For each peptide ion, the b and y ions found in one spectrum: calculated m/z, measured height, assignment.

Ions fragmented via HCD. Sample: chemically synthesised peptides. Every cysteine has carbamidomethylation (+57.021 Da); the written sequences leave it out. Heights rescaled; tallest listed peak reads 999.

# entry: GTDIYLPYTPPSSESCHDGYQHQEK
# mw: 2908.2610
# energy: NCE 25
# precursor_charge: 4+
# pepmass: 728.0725
147.113 : 17 (y1),
159.076 : 63 (b2),
181.096 : 7 (y4 3+),
274.103 : 162 (b3),
387.187 : 160 (b4),
404.214 : 17 (y3),
445.212 : 13 (y7 2+),
502.725 : 7 (y8 2+),
541.273 : 22 (y4),
550.251 : 120 (b5),
571.255 : 15 (y9 2+),
596.913 : 45 (y15 3+),
629.264 : 999 (y16 3+),
651.270 : 12 (y10 2+),
662.946 : 85 (y17 3+),
663.335 : 159 (b6),
694.786 : 19 (y11 2+),
749.652 : 677 (y19 3+),
760.388 : 27 (b7),
787.346 : 174 (y20 3+),
802.823 : 21 (y13 2+),
836.025 : 15 (b22 3+),
846.339 : 47 (y14 2+),
889.416 : 33 (y7),
894.866 : 264 (y15 2+),
923.451 : 32 (b8),
943.392 : 680 (y16 2+),
993.916 : 216 (y17 2+),
1004.443 : 16 (y8),
1024.499 : 51 (b9),
1075.448 : 46 (y18 2+),
1123.974 : 126 (y19 2+),
1180.516 : 7 (y20 2+)
//

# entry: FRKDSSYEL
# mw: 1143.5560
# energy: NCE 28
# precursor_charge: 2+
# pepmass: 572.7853
132.102 : 124 (y1),
261.145 : 81 (y2),
304.177 : 42 (b2),
317.669 : 10 (b5 2+),
361.185 : 10 (b6 2+),
424.208 : 31 (y3),
432.272 : 25 (b3),
442.717 : 184 (b7 2+),
507.238 : 999 (b8 2+),
547.299 : 89 (b4),
598.272 : 9 (y5),
634.331 : 79 (b5),
721.363 : 123 (b6),
841.394 : 13 (y7),
884.426 : 443 (b7),
1013.469 : 250 (b8)
//

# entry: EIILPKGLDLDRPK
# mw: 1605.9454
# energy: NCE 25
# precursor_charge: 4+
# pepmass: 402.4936
147.113 : 8 (y1),
200.637 : 32 (y3 2+),
243.134 : 11 (b2),
244.166 : 13 (y2),
258.150 : 7 (y4 2+),
314.692 : 114 (y5 2+),
347.873 : 21 (y9 3+),
372.206 : 21 (y6 2+),
380.224 : 692 (y10 3+),
400.267 : 33 (y3),
417.919 : 654 (y11 3+),
428.748 : 6 (y7 2+),
455.614 : 94 (y12 3+),
457.259 : 100 (y8 2+),
493.308 : 2 (y13 3+),
515.294 : 82 (y4),
521.306 : 180 (y9 2+),
546.837 : 10 (b10 2+),
569.833 : 999 (y10 2+),
626.375 : 77 (y11 2+),
628.378 : 42 (y5),
682.917 : 7 (y12 2+),
739.459 : 1 (y13 2+),
743.405 : 31 (y6),
856.489 : 5 (y7),
913.510 : 54 (y8),
1041.605 : 5 (y9)
//

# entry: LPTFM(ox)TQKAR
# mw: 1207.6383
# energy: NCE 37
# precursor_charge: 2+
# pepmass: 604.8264
175.119 : 696 (y1),
211.144 : 341 (b2),
246.156 : 247 (y2),
312.192 : 150 (b3),
374.251 : 235 (y3),
375.700 : 98 (y6 2+),
449.234 : 325 (y7 2+),
459.260 : 65 (b4),
499.758 : 341 (y8 2+),
502.310 : 328 (y4),
548.284 : 999 (y9 2+),
603.357 : 960 (y5),
750.393 : 430 (y6),
897.461 : 512 (y7),
998.509 : 581 (y8),
1095.562 : 119 (y9)
//

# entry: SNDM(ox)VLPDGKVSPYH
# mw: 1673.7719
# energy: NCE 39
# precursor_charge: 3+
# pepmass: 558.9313
156.077 : 999 (y1),
202.082 : 170 (b2),
208.600 : 3 (y3 2+),
317.109 : 168 (b3),
319.140 : 152 (y2),
365.698 : 18 (y6 2+),
394.208 : 85 (y7 2+),
416.193 : 397 (y3),
451.722 : 33 (y8 2+),
464.145 : 61 (b4),
500.248 : 228 (y9 2+),
503.225 : 300 (y4),
556.790 : 44 (y10 2+),
563.213 : 18 (b5),
602.293 : 133 (y5),
630.300 : 5 (b12 2+),
730.388 : 18 (y6),
787.410 : 81 (y7),
902.437 : 57 (y8),
999.489 : 170 (y9),
1112.573 : 19 (y10),
1211.642 : 5 (y11)
//

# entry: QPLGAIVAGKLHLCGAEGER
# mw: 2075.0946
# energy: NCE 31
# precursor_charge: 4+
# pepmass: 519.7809
175.119 : 121 (y1),
181.095 : 165 (y3 2+),
226.119 : 39 (b2),
339.203 : 20 (b3),
361.183 : 78 (y3),
389.661 : 38 (y7 2+),
466.570 : 126 (y13 3+),
490.226 : 35 (y4),
499.593 : 182 (y14 3+),
514.733 : 96 (y9 2+),
537.287 : 101 (y15 3+),
560.966 : 66 (y16 3+),
571.275 : 77 (y10 2+),
579.974 : 293 (y17 3+),
617.668 : 132 (y18 3+),
635.322 : 82 (y11 2+),
663.833 : 451 (y12 2+),
699.351 : 999 (y13 2+),
729.916 : 52 (b14 2+),
748.886 : 512 (y14 2+),
778.315 : 177 (y7),
805.428 : 64 (y15 2+),
869.457 : 52 (y17 2+),
891.399 : 91 (y8),
1028.458 : 57 (y9),
1141.542 : 29 (y10)
//

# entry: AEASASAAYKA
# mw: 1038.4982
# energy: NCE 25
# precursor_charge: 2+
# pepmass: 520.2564
201.087 : 989 (b2),
218.150 : 128 (y2),
272.124 : 235 (b3),
305.663 : 2 (y6 2+),
341.182 : 6 (y7 2+),
359.156 : 83 (b4),
381.213 : 73 (y3),
384.698 : 11 (y8 2+),
420.217 : 66 (y9 2+),
430.193 : 46 (b5),
452.250 : 86 (y4),
475.733 : 59 (b10 2+),
484.738 : 37 (y10 2+),
517.225 : 20 (b6),
523.287 : 90 (y5),
588.262 : 19 (b7),
610.320 : 252 (y6),
659.299 : 30 (b8),
681.357 : 219 (y7),
768.389 : 433 (y8),
822.363 : 44 (b9),
839.426 : 999 (y9),
950.458 : 19 (b10),
968.468 : 20 (y10)
//

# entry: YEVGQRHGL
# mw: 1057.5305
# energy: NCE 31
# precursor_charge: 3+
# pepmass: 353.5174
132.102 : 89 (y1),
189.123 : 113 (y2),
293.113 : 61 (b2),
305.675 : 26 (y5 2+),
326.182 : 166 (y3),
334.185 : 312 (y6 2+),
383.720 : 127 (y7 2+),
448.241 : 39 (y8 2+),
482.283 : 119 (y4),
610.342 : 119 (y5),
667.363 : 999 (y6),
766.432 : 45 (y7)
//

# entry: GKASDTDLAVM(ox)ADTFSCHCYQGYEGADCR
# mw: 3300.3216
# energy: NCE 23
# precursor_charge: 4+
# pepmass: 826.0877
175.119 : 64 (y1),
186.124 : 101 (b2),
257.161 : 34 (b3),
335.150 : 417 (y2),
344.193 : 47 (b4),
354.142 : 47 (y6 2+),
394.693 : 50 (b8 2+),
430.211 : 202 (b9 2+),
435.674 : 117 (y7 2+),
450.177 : 95 (y3),
459.220 : 53 (b5),
464.185 : 59 (y8 2+),
479.746 : 197 (b10 2+),
553.263 : 348 (b11 2+),
578.235 : 840 (y5),
588.782 : 96 (b12 2+),
646.295 : 141 (b13 2+),
675.294 : 187 (b7),
696.819 : 179 (b14 2+),
707.278 : 560 (y6),
709.265 : 60 (y17 3+),
758.291 : 58 (y12 2+),
770.353 : 53 (b15 2+),
781.956 : 268 (y19 3+),
788.378 : 372 (b8),
811.337 : 217 (b22 3+),
814.978 : 226 (y20 3+),
838.306 : 74 (y13 2+),
838.657 : 62 (y21 3+),
859.416 : 999 (b9),
870.341 : 116 (y7),
881.822 : 278 (y14 2+),
908.705 : 54 (b24 3+),
927.362 : 453 (y8),
955.356 : 314 (y15 2+),
958.484 : 464 (b10),
1005.880 : 299 (y16 2+),
1055.421 : 116 (y9),
1063.393 : 530 (y17 2+),
1098.912 : 655 (y18 2+),
1105.519 : 78 (b11),
1123.961 : 114 (b20 2+),
1172.430 : 575 (y19 2+),
1187.990 : 181 (b21 2+),
1216.501 : 239 (b22 2+)
//

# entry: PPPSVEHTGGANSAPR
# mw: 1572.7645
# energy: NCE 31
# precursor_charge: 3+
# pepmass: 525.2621
175.119 : 57 (y1),
195.113 : 115 (b2),
272.172 : 69 (y2),
343.209 : 39 (y3),
372.687 : 210 (b7 2+),
415.709 : 49 (y9 2+),
423.211 : 105 (b8 2+),
430.241 : 70 (y4),
451.722 : 34 (b9 2+),
480.233 : 65 (b10 2+),
484.239 : 111 (y10 2+),
544.284 : 119 (y5),
548.760 : 34 (y11 2+),
598.294 : 62 (y12 2+),
607.309 : 120 (b6),
615.321 : 72 (y6),
616.289 : 35 (b13 2+),
641.810 : 122 (y13 2+),
672.342 : 164 (y7),
690.337 : 999 (y14 2+),
700.334 : 26 (b15 2+),
729.364 : 390 (y8),
738.863 : 830 (y15 2+),
744.367 : 69 (b7),
830.411 : 269 (y9),
967.470 : 50 (y10)
//

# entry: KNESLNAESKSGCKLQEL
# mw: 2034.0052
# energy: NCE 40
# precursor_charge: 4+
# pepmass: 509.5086
132.102 : 614 (y1),
230.114 : 66 (b4 2+),
261.145 : 59 (y2),
343.677 : 40 (b6 2+),
372.188 : 332 (b3),
389.203 : 73 (y3),
459.220 : 999 (b4),
487.233 : 48 (b9 2+),
531.784 : 64 (y9 2+),
555.282 : 176 (y15 3+),
572.304 : 567 (b5),
575.300 : 236 (y10 2+),
630.382 : 99 (y5),
639.822 : 54 (y11 2+),
675.340 : 132 (y12 2+),
686.347 : 210 (b6),
703.322 : 60 (b13 2+),
757.384 : 94 (b7),
847.434 : 71 (y7),
934.466 : 270 (y8),
1062.561 : 75 (y9),
1149.593 : 60 (y10)
//

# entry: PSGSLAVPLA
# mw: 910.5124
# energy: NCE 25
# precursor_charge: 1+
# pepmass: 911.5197
185.092 : 2 (b2),
203.139 : 1 (y2),
242.114 : 18 (b3),
300.192 : 55 (y3),
329.146 : 35 (b4),
399.260 : 38 (y4),
442.230 : 62 (b5),
470.297 : 2 (y5),
513.267 : 409 (b6),
583.381 : 1 (y6),
612.335 : 999 (b7),
670.413 : 1 (y7),
709.388 : 26 (b8),
822.472 : 41 (b9)
//

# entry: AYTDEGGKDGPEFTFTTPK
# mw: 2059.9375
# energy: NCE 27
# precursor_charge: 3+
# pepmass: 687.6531
147.113 : 63 (y1),
235.108 : 361 (b2),
244.166 : 266 (y2),
336.155 : 86 (b3),
345.213 : 36 (y3),
446.261 : 48 (y4),
451.182 : 27 (b4),
534.274 : 18 (y9 2+),
593.329 : 87 (y5),
684.346 : 42 (y12 2+),
694.377 : 107 (y6),
712.856 : 68 (y13 2+),
741.367 : 461 (y14 2+),
805.888 : 345 (y15 2+),
841.445 : 105 (y7),
863.402 : 581 (y16 2+),
913.926 : 999 (y17 2+),
995.457 : 32 (y18 2+),
1124.562 : 59 (y10),
1239.589 : 88 (y11)
//